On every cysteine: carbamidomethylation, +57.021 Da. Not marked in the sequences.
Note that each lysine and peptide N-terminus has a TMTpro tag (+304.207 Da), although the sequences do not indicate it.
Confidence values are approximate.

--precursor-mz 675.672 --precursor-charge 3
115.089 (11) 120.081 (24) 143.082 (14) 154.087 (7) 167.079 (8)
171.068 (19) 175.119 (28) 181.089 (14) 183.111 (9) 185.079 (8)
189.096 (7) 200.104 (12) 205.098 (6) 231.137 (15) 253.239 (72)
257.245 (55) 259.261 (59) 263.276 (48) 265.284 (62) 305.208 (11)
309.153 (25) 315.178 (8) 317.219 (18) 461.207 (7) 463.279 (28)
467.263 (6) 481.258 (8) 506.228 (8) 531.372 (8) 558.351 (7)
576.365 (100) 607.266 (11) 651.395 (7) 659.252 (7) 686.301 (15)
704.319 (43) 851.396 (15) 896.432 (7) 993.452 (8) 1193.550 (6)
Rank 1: ASLPCAGAAAFPTDSER, 99%
Mods: only the fixed ones
Intensity explained: 36%
Precursor neutral mass: 2023.994 Da
Order not shown by the fragments: A1-S2, P4-A8, D14-E16
Interpreted peaks: immonium F 120.081; y1 175.119; internal AGA 200.104; b2 463.279; y4 506.228; b3-H2O 558.351; b3 576.365; y5 607.266; y6-H2O 686.301; y6 704.319; y7 851.396; y9 993.452

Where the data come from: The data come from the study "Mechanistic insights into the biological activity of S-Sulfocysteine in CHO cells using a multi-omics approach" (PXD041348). The material is from Cricetulus griseus. The sample: run type: fraction series; strain: CHO-K1 GS; material: cells; extract: tryptic peptides, high pH reversed-phase fraction; fraction: fraction 2. The protein sample was treated with trypsin for digestion. Acquisition instrument: timsTOF Pro.